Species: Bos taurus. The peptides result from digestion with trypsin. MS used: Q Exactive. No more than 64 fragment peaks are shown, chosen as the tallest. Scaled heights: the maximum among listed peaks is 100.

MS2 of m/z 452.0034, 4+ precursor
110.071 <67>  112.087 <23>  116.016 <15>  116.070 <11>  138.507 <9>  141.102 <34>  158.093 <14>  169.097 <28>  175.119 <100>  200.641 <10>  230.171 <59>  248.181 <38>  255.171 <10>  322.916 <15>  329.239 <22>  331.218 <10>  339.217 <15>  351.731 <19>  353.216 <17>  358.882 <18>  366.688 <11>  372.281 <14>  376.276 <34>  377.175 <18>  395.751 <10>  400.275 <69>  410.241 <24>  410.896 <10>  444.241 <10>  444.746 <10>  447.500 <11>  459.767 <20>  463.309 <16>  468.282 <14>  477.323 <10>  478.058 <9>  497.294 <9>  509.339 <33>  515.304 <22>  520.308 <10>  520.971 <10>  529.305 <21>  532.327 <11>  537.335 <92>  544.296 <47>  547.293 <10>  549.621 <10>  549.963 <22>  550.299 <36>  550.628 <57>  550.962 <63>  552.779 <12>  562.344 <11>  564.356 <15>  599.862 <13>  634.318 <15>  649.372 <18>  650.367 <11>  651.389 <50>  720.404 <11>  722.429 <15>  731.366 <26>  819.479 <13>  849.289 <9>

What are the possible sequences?
[TMT6plex]-K[TMT6plex]DSERPSGISDR [confident]

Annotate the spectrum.
175.12 y1 | 377.18 y3 | 547.29 y5 | 634.32 y6 | 731.37 y7 | 444.24 y8++ | 351.73 b2++ | 459.77 b4++ | 358.88 b5+++ | 544.30 b11+++ | 158.09 y1-NH3 | 529.31 b5-NH3++ | 649.37 b8-H2O++ | 447.50 p-H2O++++ | 112.09 immonium R-NH3 | 230.17 whole tag | 444.75 y8++ iso1

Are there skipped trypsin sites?
missed=1; after K1.